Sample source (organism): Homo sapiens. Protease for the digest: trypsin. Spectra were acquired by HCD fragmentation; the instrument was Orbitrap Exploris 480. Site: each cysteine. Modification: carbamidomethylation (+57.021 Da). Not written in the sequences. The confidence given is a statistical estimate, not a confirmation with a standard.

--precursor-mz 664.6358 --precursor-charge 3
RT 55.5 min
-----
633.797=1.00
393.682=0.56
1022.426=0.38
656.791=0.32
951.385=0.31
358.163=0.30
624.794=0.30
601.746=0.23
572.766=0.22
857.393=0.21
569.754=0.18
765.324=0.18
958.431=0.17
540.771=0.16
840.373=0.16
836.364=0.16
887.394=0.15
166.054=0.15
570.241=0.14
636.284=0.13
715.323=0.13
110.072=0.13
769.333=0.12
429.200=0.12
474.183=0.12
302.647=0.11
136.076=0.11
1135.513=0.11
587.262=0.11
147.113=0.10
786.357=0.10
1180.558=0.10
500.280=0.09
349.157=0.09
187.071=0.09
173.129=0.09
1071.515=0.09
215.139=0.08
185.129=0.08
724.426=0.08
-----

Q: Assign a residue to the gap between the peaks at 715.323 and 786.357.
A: Delta = 71.034; match: alanine (A) (residue mass 71.037).

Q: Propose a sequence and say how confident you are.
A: QCANLQAAIADAEQRGEM[Oxidation]
Reliability: 0.99
Close rivals: nothing close

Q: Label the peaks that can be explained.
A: 1022.426 [y9], 951.385 [y8], 857.393 [b8], 765.324 [y6], 958.431 [y9-CH4SO], 840.373 [b8-NH3], 836.364 [y7], 887.394 [y8-CH4SO], 166.054 [y1], 570.241 [b5-NH3], 636.284 [y5], 715.323 [b6], 769.333 [b7-NH3], 474.183 [b4], 1135.513 [y10], 587.262 [b5], 786.357 [b7], 1071.515 [y10-CH4SO]

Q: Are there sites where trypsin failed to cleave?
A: Cleavage did not occur after R15; the total is 1.